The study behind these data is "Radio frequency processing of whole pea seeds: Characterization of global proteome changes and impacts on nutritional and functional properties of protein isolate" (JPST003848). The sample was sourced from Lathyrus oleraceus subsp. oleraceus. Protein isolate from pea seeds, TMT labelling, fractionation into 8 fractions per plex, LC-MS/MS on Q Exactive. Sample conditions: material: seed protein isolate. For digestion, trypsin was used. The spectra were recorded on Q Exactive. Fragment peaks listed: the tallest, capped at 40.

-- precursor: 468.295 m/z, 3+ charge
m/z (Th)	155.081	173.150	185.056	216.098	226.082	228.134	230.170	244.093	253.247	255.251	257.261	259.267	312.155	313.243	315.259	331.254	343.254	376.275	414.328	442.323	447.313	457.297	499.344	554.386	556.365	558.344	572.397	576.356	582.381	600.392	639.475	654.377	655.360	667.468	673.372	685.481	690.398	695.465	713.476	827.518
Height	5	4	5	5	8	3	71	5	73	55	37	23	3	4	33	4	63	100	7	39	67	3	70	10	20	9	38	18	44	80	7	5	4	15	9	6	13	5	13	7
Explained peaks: 376.28: y1; 447.31: y2; 576.36: y3; 690.40: y4; 343.25: b1; 442.32: b2; 499.34: b3; 600.39: b4; 713.48: b5; 827.52: b6; 558.34: y3-H2O; 673.37: y4-NH3; 582.38: b4-H2O; 695.47: b5-H2O; 315.26: a1; 414.33: a2; 572.40: a4; 685.48: a5; 216.10: internal-NE-CO; 226.08: internal-NE-H2O; 228.13: internal-LN; 244.09: internal-NE; 230.17: whole tag
Best hit: [TMT6plex]-IVGTLNEAK[TMT6plex], almost certain
Modified residues: a TMT 6/10/11-plex tag on the N-terminus and a TMT 6/10/11-plex tag on K9 | Formula: C57[13C]8H113N13[15N]2O18 | Theoretical neutral mass: 1401.8597 Da | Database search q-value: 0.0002